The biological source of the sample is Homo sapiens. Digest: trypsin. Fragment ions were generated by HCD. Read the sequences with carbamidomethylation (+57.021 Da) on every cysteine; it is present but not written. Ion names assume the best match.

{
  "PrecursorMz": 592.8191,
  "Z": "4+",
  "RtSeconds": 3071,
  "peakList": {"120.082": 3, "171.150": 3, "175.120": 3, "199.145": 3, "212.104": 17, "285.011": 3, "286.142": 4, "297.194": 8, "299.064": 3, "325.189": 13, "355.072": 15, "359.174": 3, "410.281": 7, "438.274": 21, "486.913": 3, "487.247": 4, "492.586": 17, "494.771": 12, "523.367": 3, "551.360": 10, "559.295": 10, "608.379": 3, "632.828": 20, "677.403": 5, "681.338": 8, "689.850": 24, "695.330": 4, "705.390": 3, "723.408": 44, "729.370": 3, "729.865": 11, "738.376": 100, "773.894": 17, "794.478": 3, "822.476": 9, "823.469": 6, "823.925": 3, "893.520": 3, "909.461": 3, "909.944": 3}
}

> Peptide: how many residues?
Residues: 23.

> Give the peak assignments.
y1 175.120, y9(2+) 494.771, y10(2+) 559.295, y11(2+) 632.828, y12(2+) 689.850, y13(2+) 738.376, y13(3+) 492.586, y14(2+) 773.894, y17(2+) 909.461, b3 212.104, b4 325.189, b5 438.274, b6 551.360, b7 608.379, b8 723.408, b9 822.476, b10 893.520, y12-NH3(2+) 681.338, y13-H2O(2+) 729.370, y13-NH3(2+) 729.865, b8-H2O 705.390, a4 297.194, a5 410.281, a9 794.478, int. LGD 286.142, int. PNF 359.174, immonium F 120.082

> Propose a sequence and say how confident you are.
PGGLLLGDVAPNFEAN[+0.9840]TTVGRIR
Conf.: strong, 85%
Also possible: something unlisted - very weak, 15%